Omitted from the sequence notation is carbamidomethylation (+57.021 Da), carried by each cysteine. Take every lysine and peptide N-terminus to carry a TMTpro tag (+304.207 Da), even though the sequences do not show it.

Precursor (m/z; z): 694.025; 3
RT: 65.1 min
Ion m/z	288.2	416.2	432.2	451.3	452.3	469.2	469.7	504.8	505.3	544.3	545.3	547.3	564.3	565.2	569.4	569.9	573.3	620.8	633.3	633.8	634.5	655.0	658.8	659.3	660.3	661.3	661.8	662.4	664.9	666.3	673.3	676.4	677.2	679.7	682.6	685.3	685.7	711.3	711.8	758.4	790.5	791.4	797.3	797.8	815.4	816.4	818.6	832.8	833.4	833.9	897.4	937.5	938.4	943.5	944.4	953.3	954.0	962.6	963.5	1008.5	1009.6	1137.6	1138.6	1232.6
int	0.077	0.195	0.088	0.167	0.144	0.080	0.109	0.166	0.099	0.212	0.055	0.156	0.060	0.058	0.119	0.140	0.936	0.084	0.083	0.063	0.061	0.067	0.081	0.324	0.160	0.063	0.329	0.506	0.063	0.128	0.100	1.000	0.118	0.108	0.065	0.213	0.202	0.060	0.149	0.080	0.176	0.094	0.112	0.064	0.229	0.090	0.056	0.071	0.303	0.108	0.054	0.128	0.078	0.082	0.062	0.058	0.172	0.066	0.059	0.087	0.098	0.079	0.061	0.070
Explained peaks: 661.8 b10++, 659.3 y6+, 833.4 b14++, 815.4 y8+ or y15-H2O++, 544.3 y5+, 416.2 y3+, 790.5 b5+, 504.8 b7++, 660.3 y6+ isotope, 711.8 b11++, 937.5 b6+, 569.4 b8++, 673.3 b4-H2O+, 791.4 b5+ isotope, 1008.5 b7+, 633.3 b9++, 943.5 y9+, 469.2 y4-H2O+ or b6++, 758.4 y7+, 1137.6 b8+, 938.4 b6+ isotope, 288.2 y2+, 1138.6 b8+ isotope, 545.3 y5+ isotope, 897.4 b15++
Call: AGEEVFAEQGVDGAQLR
Confidence: 90%
Formula: C83[13C]7H143N23[15N]2O31; Calculated mass: 2079.0557 Da; Matched intensity: 37%; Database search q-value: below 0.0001; Protein match: HTH tetR-type domain-containing protein (KY5_1542, A0A291Q466); Precursor neutral mass: 2079.053 Da; Order not fixed by the main ion series: A1-V5, G13-A14, L16-R17

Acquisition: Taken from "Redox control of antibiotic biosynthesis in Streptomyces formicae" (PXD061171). The sample was sourced from Streptomyces formicae. Experimental condition: material: whole-cell biomass; medium: SFM agar; time: 5 days growth. Protein digestion was performed with trypsin. For these measurements the instrument was Orbitrap Eclipse and fragmentation was done by CID. Low-resolution MS/MS; allow 0.5 m/z on fragment masses.